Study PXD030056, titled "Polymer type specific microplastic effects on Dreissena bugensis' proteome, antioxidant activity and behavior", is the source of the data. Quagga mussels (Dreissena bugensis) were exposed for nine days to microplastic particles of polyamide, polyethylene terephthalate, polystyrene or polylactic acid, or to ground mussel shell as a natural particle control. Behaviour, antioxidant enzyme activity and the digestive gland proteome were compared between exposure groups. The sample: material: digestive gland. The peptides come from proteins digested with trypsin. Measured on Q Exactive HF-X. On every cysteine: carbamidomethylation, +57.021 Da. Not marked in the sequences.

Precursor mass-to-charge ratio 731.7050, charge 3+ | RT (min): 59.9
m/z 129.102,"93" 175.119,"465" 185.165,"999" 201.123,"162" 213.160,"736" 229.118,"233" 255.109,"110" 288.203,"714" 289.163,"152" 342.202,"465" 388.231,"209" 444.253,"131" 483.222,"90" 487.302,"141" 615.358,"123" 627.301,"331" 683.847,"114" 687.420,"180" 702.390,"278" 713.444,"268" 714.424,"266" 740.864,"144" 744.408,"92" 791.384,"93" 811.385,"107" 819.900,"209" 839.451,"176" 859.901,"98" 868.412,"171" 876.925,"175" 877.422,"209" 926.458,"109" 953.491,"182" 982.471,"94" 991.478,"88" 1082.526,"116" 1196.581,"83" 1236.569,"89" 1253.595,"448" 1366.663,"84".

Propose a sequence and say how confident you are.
{"IVEVNGTNIGNENHSQVVNR": "confident, 99%"}

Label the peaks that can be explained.
a2 185.165
b2 213.160
b3 342.202
y1 175.119
y11 1253.595
y11²⁺ 627.301
y6 702.390
internal-VE 229.118
y16²⁺+i 877.422
y3 388.231
y15²⁺ 819.900
y8 953.491
y7 839.451
y16²⁺ 876.925
y16-NH3²⁺ 868.412
internal-VE-CO 201.123
y2 289.163
y13²⁺ 740.864
y4 487.302
y5 615.358
y9 1082.526
y12²⁺ 683.847
y17²⁺ 926.458
y15-NH3²⁺ 811.385
y18-NH3²⁺ 982.471
y14²⁺ 791.384
y11-NH3 1236.569
y12 1366.663
y10 1196.581

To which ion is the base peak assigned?
The signal at m/z 185.165 corresponds to a2, namely the first 2 residues (IV), charge 1+, minus CO.

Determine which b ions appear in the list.
b2 and b3.

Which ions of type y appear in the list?
y1, y2, y3, y4, y5, y6, y7, y8, y9, y10, y11, y12, y13, y14, y15, y16 and y17.